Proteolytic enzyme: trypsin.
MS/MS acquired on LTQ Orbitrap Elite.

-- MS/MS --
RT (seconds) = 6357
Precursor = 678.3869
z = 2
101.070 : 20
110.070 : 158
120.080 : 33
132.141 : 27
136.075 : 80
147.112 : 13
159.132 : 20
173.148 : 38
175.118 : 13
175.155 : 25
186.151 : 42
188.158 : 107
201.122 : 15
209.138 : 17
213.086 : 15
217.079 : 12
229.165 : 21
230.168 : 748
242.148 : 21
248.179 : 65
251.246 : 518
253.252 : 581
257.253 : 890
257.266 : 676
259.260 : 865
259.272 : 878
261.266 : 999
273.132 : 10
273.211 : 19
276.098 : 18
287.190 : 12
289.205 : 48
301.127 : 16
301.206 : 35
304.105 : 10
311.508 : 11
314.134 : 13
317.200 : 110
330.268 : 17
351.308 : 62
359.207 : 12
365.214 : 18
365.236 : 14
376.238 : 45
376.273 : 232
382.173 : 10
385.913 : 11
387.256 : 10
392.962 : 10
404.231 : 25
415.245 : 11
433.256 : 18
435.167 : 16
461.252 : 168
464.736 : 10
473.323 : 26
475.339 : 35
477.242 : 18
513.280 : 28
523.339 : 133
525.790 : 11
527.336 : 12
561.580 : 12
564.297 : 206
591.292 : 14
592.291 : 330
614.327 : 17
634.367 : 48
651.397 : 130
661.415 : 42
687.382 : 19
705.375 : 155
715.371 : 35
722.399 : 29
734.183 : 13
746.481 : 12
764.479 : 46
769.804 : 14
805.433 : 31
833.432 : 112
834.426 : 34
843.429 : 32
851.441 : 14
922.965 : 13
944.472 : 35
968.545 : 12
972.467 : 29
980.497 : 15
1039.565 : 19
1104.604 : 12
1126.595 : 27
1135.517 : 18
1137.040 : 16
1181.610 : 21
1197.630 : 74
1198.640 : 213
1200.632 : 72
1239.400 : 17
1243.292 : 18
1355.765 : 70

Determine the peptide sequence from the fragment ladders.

Precursor m/z = 678.3869, charge = 2+, neutral mass = 1354.759 Da.

y-ion ladder, read starting at the C-terminus, from H2O plus a proton (19.018):
y1 376.273: +357.255 = K(+229.16)
y2 523.339: +147.066 = F
y3 651.397: +128.058 = Q
y4 764.479: +113.082 = L/I
y(n) 1039.565: +275.086 = a gap that may be M(+15.99) + Q (this step gives no order)
What remains between the final y ion and the whole peptide (MH+)? 316.20 = S with the terminal +229.16

b ladder, starting at 1.007 for a proton, read from the N-terminus:
b1 317.200: +316.193 = S with the terminal +229.16
b2 404.231: +87.031 = S
b3 461.252: +57.021 = G
b4 592.291: +131.039 = M
b5 705.375: +113.084 = L/I
b6 833.432: +128.057 = Q
b7 980.497: +147.065 = F
The last b ion falls 357.26 short of MH+ minus water, which corresponds to K(+229.16)

The assignment is [TMT6plex]-SSGMIQFK[TMT6plex], and calculation gives its mass as 1354.768 Da. The ladders do not distinguish L from I.

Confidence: confident, 99%
Marked peaks: 376.273 (y1) | 523.339 (y2) | 651.397 (y3) | 764.479 (y4) | 1039.565 (y7) | 317.200 (b1) | 404.231 (b2) | 461.252 (b3) | 592.291 (b4) | 705.375 (b5) | 833.432 (b6) | 980.497 (b7) | 634.367 (y3-NH3) | 289.205 (a1) | 376.238 (a2) | 433.256 (a3) | 564.297 (a4) | 805.433 (a6) | 1355.765 (prec) | 101.070 (imm(Q)) | 120.080 (imm(F)) | 230.168 (whole tag)